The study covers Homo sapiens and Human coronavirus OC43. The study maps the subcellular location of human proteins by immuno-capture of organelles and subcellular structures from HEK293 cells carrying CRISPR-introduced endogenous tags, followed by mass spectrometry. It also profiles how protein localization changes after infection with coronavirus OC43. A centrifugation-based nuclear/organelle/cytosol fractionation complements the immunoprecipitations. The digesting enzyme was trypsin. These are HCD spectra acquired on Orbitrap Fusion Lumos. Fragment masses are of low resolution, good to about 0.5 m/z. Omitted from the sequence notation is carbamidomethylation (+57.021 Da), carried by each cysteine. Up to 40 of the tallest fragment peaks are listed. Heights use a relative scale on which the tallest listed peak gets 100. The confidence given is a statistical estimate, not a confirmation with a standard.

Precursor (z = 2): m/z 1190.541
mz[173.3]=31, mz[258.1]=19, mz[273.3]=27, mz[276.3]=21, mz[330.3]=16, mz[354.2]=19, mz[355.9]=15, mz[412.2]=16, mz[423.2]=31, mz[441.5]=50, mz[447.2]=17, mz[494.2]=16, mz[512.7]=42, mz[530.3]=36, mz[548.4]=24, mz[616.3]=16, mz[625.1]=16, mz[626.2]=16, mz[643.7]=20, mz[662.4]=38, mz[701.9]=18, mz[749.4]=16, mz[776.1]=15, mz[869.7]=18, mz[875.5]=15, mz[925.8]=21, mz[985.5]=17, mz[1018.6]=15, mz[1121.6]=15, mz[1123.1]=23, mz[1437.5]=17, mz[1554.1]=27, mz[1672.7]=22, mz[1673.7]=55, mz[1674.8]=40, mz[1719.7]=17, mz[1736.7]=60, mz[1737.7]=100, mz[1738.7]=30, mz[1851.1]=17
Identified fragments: 276.3 (y2 +EK), 1121.6 (y9), 1736.7 (y15), 925.8 (y16 2+ +L), 258.1 (b2 +EQ), 530.3 (b5 +NSA), 1719.7 (y15-NH3), 354.2 (b3-H2O), 625.1 (b6-H2O), 626.2 (b6-NH3)
Top hit: EQNSALPTSSQDEELM(+15.99)EVVEK at M+1 - 0.45 / EQNSALPTSSQ(+0.98)DEELM(+15.99)EVVEK - 0.40
Deamidation and a 13C precursor both add about 1 Da.
Source protein: Serine/arginine repetitive matrix protein 2 (SRRM2, Q9UQ35); Residues: 1224-1244; Taxon: Homo sapiens